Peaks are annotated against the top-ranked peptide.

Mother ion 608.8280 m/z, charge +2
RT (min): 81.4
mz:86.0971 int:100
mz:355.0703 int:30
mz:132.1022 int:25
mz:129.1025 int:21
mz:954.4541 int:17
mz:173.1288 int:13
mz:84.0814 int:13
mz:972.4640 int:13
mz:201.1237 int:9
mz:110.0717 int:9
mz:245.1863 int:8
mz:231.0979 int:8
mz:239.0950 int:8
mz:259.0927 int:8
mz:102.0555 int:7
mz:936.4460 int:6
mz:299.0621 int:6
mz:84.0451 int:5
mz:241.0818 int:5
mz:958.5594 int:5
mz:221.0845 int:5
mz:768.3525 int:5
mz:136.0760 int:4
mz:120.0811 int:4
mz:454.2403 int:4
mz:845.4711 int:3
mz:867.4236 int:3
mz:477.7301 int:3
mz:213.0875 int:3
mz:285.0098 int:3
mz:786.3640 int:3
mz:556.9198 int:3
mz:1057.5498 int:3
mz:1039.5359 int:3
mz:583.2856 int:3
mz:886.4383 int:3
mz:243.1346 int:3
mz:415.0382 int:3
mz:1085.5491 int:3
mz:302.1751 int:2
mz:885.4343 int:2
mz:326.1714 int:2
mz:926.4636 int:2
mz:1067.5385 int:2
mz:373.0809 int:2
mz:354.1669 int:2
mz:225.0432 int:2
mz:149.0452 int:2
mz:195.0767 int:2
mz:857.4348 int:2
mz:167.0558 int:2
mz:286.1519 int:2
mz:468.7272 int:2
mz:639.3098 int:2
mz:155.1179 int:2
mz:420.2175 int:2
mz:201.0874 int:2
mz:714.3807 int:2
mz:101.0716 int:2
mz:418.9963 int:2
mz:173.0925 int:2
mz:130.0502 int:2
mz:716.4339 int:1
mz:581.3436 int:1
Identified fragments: 132.1022 -> y1, 245.1863 -> y2, 716.4339 -> y6, 845.4711 -> y7, 958.5594 -> y8, 259.0927 -> b2, 786.3640 -> b6, 885.4343 -> b7, 972.4640 -> b8, 1085.5491 -> b9, 241.0818 -> b2-H2O, 354.1669 -> b3-H2O, 639.3098 -> b5-H2O, 768.3525 -> b6-H2O, 867.4236 -> b7-H2O, 954.4541 -> b8-H2O, 477.7301 -> b8-H2O²⁺, 1067.5385 -> b9-H2O, 102.0555 -> a1, 231.0979 -> a2, 857.4348 -> a7, 1057.5498 -> a9, 173.1288 -> int. SI-CO, 201.1237 -> int. SI, 243.1346 -> int. EI, 286.1519 -> int. ER, 84.0451 -> immonium E-H2O, 86.0971 -> immonium L/I, 886.4383 -> b7 iso1
Suggested sequence: EEIEREVSIL
Est. probability: 99%
Mods: none | Elemental formula: C52H89N13O20 | Calculated monoisotopic mass: 1215.6347 Da | Intensity explained: 62% | Backbone bonds with an ion: 7 of 9 | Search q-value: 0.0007 | From protein: Death-associated protein kinase 2 (DAPK2, Q9UIK4) | Location: 69-78 | Protein's organism: Homo sapiens | Measured neutral mass: 1215.641 Da | Stretches of unproven order: R5-E6

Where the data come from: Taxon: Homo sapiens. Sample conditions: strain: HAP1; material: cultured cells; extract: HLA class I immunopeptides (W6/32 immunoprecipitation). The samples were not digested with a protease. Instrument: Q Exactive HF; fragmentation: HCD.